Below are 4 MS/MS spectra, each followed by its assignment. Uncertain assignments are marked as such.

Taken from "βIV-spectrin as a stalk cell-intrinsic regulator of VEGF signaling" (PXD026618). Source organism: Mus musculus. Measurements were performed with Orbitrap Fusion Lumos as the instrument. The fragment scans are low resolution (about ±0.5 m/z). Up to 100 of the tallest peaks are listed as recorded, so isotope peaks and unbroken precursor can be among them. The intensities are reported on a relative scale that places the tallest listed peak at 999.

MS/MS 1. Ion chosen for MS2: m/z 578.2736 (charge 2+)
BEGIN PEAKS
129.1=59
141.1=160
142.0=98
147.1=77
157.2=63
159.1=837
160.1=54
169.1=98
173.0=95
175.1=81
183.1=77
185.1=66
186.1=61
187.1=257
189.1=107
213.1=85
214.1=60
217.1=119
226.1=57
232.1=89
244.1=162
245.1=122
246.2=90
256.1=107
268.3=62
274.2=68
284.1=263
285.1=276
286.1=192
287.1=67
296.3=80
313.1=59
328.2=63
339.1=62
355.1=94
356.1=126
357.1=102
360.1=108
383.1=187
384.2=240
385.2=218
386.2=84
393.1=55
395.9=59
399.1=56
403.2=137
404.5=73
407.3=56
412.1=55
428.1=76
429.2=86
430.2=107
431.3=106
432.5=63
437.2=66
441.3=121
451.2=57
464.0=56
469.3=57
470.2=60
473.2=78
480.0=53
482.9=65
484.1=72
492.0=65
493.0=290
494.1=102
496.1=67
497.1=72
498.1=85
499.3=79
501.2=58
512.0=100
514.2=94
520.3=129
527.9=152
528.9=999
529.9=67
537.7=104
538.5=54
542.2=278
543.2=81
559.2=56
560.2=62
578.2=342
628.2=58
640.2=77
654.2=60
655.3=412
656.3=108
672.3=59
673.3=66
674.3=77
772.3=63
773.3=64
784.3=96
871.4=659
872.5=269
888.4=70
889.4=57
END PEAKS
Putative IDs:
- SVSELS[+79.9663]LQGR	0.99
Modifications: phosphorylation on S6
Chemical formula: C44H79N14O20P
Share of listed intensity explained: 39%
Cleavages seen: 8 of 9
Labelled peaks: 157.2 is y1-H2O+, 159.1 is a2+, 169.1 is b2-H2O+, 175.1 is y1+, 187.1 is b2+, 232.1 is y2+, 256.1 is b3-H2O+, 274.2 is b3+, 360.1 is y3+, 403.2 is b4+, 473.2 is y4+, 528.9 is precursor-H3PO4++, 542.2 is y5-H3PO4+, 543.2 is y5-H3PO4+ isotope, 640.2 is y5+, 655.3 is y6-H3PO4+, 656.3 is y6-H3PO4+ isotope, 784.3 is y7-H3PO4+, 871.4 is y8-H3PO4+, 872.5 is y8-H3PO4+ isotope

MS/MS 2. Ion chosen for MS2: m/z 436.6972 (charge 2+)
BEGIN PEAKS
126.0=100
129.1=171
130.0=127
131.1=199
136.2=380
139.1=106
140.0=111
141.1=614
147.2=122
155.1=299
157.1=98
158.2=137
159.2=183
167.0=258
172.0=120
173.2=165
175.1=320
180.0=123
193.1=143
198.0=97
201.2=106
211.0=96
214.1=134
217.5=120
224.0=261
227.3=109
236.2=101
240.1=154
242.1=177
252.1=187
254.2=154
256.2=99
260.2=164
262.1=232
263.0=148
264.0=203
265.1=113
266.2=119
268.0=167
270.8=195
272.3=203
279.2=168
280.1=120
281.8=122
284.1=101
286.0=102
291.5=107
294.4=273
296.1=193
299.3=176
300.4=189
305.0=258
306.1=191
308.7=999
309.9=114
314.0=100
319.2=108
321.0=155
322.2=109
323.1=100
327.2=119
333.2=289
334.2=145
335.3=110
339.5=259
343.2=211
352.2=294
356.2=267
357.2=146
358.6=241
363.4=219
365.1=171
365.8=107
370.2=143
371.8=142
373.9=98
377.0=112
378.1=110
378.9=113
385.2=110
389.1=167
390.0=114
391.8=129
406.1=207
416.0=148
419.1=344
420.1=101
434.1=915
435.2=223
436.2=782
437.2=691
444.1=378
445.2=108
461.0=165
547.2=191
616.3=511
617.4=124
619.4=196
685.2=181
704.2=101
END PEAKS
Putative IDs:
- ASS[+79.9663]LTASR	0.90
Modifications: phosphorylation on S3
Chemical formula: C31H58N11O16P
Share of listed intensity explained: 24%
Cleavages seen: 6 of 7
Labelled peaks: 131.1 is a2+, 141.1 is b2-H2O+, 159.2 is b2+, 175.1 is y1+, 262.1 is y2+, 308.7 is y6-H3PO4++, 333.2 is y3+, 434.1 is y4+, 435.2 is y4+ isotope, 547.2 is y5+, 616.3 is y6-H3PO4+, 617.4 is y6-H3PO4+ isotope

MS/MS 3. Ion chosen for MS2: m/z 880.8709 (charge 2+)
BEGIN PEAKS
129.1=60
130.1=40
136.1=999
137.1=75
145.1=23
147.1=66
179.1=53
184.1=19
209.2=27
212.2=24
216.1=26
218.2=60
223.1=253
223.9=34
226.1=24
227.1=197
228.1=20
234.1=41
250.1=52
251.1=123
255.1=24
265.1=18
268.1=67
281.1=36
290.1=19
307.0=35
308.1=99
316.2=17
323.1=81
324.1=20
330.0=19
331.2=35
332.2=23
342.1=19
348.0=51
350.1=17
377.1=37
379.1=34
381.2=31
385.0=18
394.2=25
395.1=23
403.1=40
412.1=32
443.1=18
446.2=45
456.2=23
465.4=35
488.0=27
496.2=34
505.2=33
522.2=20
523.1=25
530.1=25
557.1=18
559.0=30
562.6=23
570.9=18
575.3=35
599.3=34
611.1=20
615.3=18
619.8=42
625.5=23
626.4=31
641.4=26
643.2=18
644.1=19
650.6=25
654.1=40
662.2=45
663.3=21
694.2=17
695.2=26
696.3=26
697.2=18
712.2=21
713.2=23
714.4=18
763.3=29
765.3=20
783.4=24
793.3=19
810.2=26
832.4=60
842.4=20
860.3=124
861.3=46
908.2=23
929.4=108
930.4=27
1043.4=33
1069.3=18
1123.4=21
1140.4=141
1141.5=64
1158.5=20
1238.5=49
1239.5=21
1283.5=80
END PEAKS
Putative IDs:
- SYGSQPNS[+79.9663]PTSEDLAK	0.99
Modifications: phosphorylation on S8
Chemical formula: C70H110N19O32P
Share of listed intensity explained: 53%
Cleavages seen: 12 of 15
Labelled peaks: 129.1 is y1-H2O+, 136.1 is imm(Y), 147.1 is y1+, 218.2 is y2+, 223.1 is a2+, 251.1 is b2+, 290.1 is b3-H2O+, 308.1 is b3+, 331.2 is y3+, 377.1 is b4-H2O+, 395.1 is b4+, 446.2 is y4+, 505.2 is b5-H2O+, 523.1 is b5+, 575.3 is y5+, 662.2 is y6+, 663.3 is y6+ isotope, 763.3 is y7+, 842.4 is y8-H2O+, 860.3 is y8+, 861.3 is y8+ isotope, 929.4 is y9-H3PO4+, 930.4 is y9-H3PO4+ isotope, 1043.4 is y10-H3PO4+, 1123.4 is y10-H2O+, 1140.4 is y11-H3PO4+, 1238.5 is y11+, 1239.5 is y11+ isotope

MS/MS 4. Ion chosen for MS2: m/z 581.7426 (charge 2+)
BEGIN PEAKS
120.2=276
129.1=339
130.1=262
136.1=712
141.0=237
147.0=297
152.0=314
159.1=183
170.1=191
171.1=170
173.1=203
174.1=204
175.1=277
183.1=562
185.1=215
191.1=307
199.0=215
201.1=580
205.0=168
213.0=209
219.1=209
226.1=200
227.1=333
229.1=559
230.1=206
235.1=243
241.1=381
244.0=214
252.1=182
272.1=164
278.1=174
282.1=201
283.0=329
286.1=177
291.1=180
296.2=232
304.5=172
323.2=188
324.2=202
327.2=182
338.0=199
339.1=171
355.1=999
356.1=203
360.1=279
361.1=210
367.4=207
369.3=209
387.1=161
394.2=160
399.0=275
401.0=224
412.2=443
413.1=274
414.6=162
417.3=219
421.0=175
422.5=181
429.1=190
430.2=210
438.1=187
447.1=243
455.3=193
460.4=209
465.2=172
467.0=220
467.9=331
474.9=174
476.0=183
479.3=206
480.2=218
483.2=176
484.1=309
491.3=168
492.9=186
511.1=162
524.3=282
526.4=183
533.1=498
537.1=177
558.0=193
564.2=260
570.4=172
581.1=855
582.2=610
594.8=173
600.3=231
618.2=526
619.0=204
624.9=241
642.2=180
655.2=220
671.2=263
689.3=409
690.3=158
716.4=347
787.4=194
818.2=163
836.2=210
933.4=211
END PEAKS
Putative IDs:
- LDFAGNSS[+79.9663]GSK	0.65
- LDFAGNSSGS[+79.9663]K	0.20
- LDFAGNS[+79.9663]SGSK	0.15
Positional isomers that this scan does not fully resolve.
Labelled peaks, taking the likeliest candidate: 120.2 is imm(F), 129.1 is y1-H2O+, 147.0 is y1+, 201.1 is a2+, 229.1 is b2+, 291.1 is y3+, 360.1 is y4-H3PO4+, 429.1 is b4-H2O+, 447.1 is b4+ or y5-H3PO4+, 467.9 is y9++, 533.1 is precursor-H3PO4++, 600.3 is b6-H2O+, 618.2 is b6+ or y7-H3PO4+, 689.3 is y8-H3PO4+, 690.3 is y8-H3PO4+ isotope, 716.4 is y7+, 787.4 is y8+